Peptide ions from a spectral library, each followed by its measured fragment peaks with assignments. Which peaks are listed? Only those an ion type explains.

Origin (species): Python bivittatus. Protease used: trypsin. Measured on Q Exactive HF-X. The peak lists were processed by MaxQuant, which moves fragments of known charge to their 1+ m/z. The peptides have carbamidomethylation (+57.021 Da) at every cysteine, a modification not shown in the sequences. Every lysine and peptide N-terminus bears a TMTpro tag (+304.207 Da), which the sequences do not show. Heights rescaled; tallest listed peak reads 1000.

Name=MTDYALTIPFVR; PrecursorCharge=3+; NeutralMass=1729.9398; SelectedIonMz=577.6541
mass	abundance	label
112.087	10	R-17 immonium
120.081	23	F immonium
136.076	610	Y immonium
157.134	28	internal-AL-28
158.093	23	y1-17
175.119	179	y1
185.129	12	internal-AL
187.144	70	internal-LT-28
197.129	60	internal-LT-18
215.139	43	internal-LT
217.082	14	internal-TD
217.133	62	internal-PF-28
219.149	11	internal-FV-28
245.128	123	internal-PF
247.144	16	internal-FV
257.161	56	y2-17
268.166	79	internal-ALT-18
274.187	31	y2
286.176	11	internal-ALT
305.214	37	cleaved tag
344.197	49	internal-PFV
404.229	24	y3-17
408.259	15	a1
421.256	48	y3
436.255	138	b1
501.282	172	y4-17
518.309	1000	y4
519.292	11	b2-18
537.303	47	b2
631.393	192	y5
634.319	30	b3-18
652.329	956	b3
714.435	12	y6-18
732.440	540	y6
787.398	116	a4
815.393	595	b4
827.515	17	y7-18
845.526	101	y7
858.435	51	a5
868.419	16	b5-18
886.430	595	b5
916.561	24	y8
999.513	60	b6
1082.551	116	b7-18
1100.561	26	b7
Reliability: secure

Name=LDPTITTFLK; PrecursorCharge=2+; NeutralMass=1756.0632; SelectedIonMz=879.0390
mass	abundance	label
120.081	27	F immonium
181.097	11	internal-PT-18
199.108	14	internal-PT
296.124	13	internal-DPT-18
305.214	157	cleaved tag
314.134	15	internal-DPT
390.303	104	a1
413.239	12	internal-PTIT
418.298	229	b1
451.320	369	y1
533.325	1000	b2
564.404	191	y2
630.378	15	b3
661.355	20	internal-PTITTF
703.430	13	a4
711.472	138	y3
713.415	24	b4-18
731.425	94	b4
812.520	128	y4
816.516	41	a5
826.498	28	b5-18
844.510	105	b5
913.567	214	y5
927.548	35	b6-18
945.559	62	b6
1026.653	56	y6
1028.595	56	b7-18
1046.605	48	b7
1127.701	25	y7
1165.682	21	a8
1175.664	46	b8-18
1193.674	59	b8
1206.741	34	y8-18
1224.753	492	y8
1306.758	66	b9
1339.780	88	y9
1757.072	660	precursor
Reliability: secure

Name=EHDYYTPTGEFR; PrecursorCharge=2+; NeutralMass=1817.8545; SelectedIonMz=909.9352
mass	abundance	label
110.072	20	H immonium
158.092	17	y1-17
175.119	62	y1
305.161	15	y2-17
305.214	38	cleaved tag
322.187	131	y2
385.171	17	internal-PTGE
406.262	43	a1
434.257	134	b1
508.251	15	y4
543.321	20	a2
571.316	39	b2
686.342	155	b3
689.325	39	y6-17
706.351	90	y6
807.399	51	y7
821.411	14	a4
849.405	63	b4
970.462	56	y8
984.473	20	a5
1012.469	59	b5
1095.505	64	b6-18
1113.517	51	b6
1133.526	324	y9
1248.552	80	y10
1385.610	155	y11
1497.677	31	b10
1818.860	1000	precursor
Reliability: secure

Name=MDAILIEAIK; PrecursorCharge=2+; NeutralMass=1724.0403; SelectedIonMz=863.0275
mass	abundance	label
199.181	15	internal-IL-28
227.176	16	internal-IL
243.134	17	internal-IE
298.213	18	internal-AIL
300.156	21	internal-DAI
305.214	159	cleaved tag
314.171	26	internal-IEA
356.218	19	internal-LIE
408.260	74	a1
413.239	27	internal-DAIL
427.254	30	internal-LIEA
436.255	198	b1
451.320	618	y1
551.282	527	b2
564.404	236	y2
594.324	46	a3
622.319	512	b3
635.441	327	y3
707.408	147	a4
735.403	737	b4
746.474	52	y4-18
764.484	328	y4
820.493	50	a5
848.487	789	b5
877.568	262	y5
933.577	36	a6
961.571	370	b6
990.652	260	y6
1062.617	11	a7
1090.614	383	b7
1103.736	56	y7
1161.651	334	b8
1174.774	127	y8
1246.740	19	a9
1274.736	109	b9
1289.801	61	y9
1725.047	1000	precursor
Reliability: secure